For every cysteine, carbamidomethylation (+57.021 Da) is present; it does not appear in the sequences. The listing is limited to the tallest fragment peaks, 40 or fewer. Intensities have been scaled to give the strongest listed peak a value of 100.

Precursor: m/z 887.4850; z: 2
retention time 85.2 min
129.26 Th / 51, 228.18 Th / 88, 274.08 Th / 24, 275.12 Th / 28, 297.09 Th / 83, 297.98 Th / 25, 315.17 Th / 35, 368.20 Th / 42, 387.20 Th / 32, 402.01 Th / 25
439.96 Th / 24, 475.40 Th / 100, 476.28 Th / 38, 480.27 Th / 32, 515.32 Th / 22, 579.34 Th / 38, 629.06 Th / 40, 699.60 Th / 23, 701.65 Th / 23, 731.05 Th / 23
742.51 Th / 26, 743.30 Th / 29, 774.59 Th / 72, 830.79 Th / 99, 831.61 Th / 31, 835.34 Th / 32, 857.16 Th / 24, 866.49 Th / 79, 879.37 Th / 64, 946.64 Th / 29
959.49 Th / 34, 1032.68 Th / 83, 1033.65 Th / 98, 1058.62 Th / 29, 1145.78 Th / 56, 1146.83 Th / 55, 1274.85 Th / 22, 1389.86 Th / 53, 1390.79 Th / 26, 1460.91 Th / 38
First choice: (+43.01)-ALSADQLSDELISLKK
How sure: strong, 85%
Alternative assignments: none
Modified residues: carbamylation on the N-terminus | Monoisotopic mass: 1772.9520 Da | Error: +1.9 ppm | Cleavages seen: 7 of 15 | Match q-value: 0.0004 | Measured neutral mass: 1772.955 Da
Explained peaks:
129.26 Th / 51 [y1-18], 228.18 Th / 88 [b2], 274.08 Th / 24 [?], 275.12 Th / 28 [y2], 297.09 Th / 83 [?], 297.98 Th / 25 [?], 315.17 Th / 35 [b3], 368.20 Th / 42 [b4-18], 387.20 Th / 32 [?], 402.01 Th / 25 [?]
439.96 Th / 24 [?], 475.40 Th / 100 [y4], 476.28 Th / 38 [y4+i], 480.27 Th / 32 [?], 515.32 Th / 22 [?], 579.34 Th / 38 [?], 629.06 Th / 40 [?], 699.60 Th / 23 [?], 701.65 Th / 23 [y6], 731.05 Th / 23 [?]
742.51 Th / 26 [b7], 743.30 Th / 29 [?], 774.59 Th / 72 [?], 830.79 Th / 99 [y15(2+) or y7], 831.61 Th / 31 [?], 835.34 Th / 32 [?], 857.16 Th / 24 [?], 866.49 Th / 79 [?], 879.37 Th / 64 [p-17(2+)], 946.64 Th / 29 [?]
959.49 Th / 34 [?], 1032.68 Th / 83 [y9], 1033.65 Th / 98 [?], 1058.62 Th / 29 [?], 1145.78 Th / 56 [y10], 1146.83 Th / 55 [?], 1274.85 Th / 22 [?], 1389.86 Th / 53 [?], 1390.79 Th / 26 [?], 1460.91 Th / 38 [?]

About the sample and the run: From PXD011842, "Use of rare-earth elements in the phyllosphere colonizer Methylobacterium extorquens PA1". The sample was prepared from Methylorubrum extorquens PA1. Sample conditions: strain: PA1; material: bacterial cells. Enzymatic digestion was performed using trypsin. The measurements used Orbitrap Fusion as the mass spectrometer and HCD for fragmentation. Low-resolution MS/MS; allow 0.5 m/z on fragment masses.